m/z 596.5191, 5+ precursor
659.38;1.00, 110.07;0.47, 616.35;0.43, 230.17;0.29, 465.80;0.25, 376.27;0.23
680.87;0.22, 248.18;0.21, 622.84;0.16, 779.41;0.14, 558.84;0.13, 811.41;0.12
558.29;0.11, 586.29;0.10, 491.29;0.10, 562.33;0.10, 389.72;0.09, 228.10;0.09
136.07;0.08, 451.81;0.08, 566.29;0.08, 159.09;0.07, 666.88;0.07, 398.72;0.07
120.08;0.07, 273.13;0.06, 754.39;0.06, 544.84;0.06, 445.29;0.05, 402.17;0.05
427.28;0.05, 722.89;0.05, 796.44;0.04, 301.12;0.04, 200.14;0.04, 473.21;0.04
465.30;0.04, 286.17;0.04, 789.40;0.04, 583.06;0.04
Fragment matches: 110.07 -> immonium H, 136.07 -> immonium Y, 159.09 -> immonium W, 230.17 -> cleaved tag, 273.13 -> int YH-CO, 286.17 -> int LAT, 301.12 -> int YH, 376.27 -> y1, 389.72 -> y5-H2O(2+), 398.72 -> y5(2+), 402.17 -> int TYH, 427.28 -> b2-H2O, 445.29 -> b2, 465.80 -> b4(2+), 473.21 -> int ATYH, 491.29 -> y2, 558.84 -> b5(2+), 562.33 -> y3, 566.29 -> y8(2+), 616.35 -> b6(2+), 622.84 -> y9(2+), 659.38 -> y4, 680.87 -> b7(2+), 754.39 -> b8(2+), 779.41 -> y5-NH3, 796.44 -> y5, 811.41 -> b9(2+)
Best match: K[+229.1629]SQK[+229.1629]WDEM[+15.9949]NILATYHPADK[+229.1629], fair; [+229.1629]-KSQK[+229.1629]WDEM[+15.9949]NILATYHPADK[+229.1629], speculative
From protein: Protein phosphatase inhibitor 2 (Ppp1r2, Q9DCL8) | Measured neutral mass: 2977.559 Da

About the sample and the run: The specimen is from Mus musculus. Sample details: run type: fraction series; material: striatum; mixed conditions: vehicle + L-dopa and sitagliptin + L-dopa; fraction: fraction 11. Proteins were subjected to digestion with trypsin. Instrument: Orbitrap Exploris 240, HCD.